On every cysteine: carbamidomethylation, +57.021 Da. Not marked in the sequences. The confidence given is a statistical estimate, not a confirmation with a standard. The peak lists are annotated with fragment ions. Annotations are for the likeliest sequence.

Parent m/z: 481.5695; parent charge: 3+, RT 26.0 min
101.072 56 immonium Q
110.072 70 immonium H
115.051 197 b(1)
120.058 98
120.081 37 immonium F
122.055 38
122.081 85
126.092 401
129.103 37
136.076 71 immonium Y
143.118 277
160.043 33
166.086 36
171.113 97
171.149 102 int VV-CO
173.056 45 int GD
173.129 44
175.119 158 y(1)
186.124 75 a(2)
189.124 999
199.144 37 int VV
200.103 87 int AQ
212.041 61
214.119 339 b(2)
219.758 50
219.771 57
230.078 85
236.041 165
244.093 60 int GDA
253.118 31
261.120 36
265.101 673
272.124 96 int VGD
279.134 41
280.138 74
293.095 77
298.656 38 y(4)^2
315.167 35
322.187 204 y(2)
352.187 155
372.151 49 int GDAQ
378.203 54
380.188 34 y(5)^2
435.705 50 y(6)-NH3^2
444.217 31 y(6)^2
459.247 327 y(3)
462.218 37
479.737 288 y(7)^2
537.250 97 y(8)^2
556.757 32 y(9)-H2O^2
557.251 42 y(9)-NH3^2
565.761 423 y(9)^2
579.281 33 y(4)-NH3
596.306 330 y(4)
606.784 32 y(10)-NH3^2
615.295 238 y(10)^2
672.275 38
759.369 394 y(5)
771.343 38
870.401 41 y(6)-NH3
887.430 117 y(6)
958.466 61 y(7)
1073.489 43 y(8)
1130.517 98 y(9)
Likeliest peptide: (carb)-AVVGDAQYHHFR (prob. 85%)
Error: +1.1 ppm
Matched intensity: 54%
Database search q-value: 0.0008
Organism: Homo sapiens
Precursor neutral mass: 1441.687 Da

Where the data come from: The origin of the sample is Homo sapiens. Recorded for this sample: material: skin epidermis. Digestion protease: trypsin. Fragmentation was carried out by HCD, with Q Exactive as the instrument.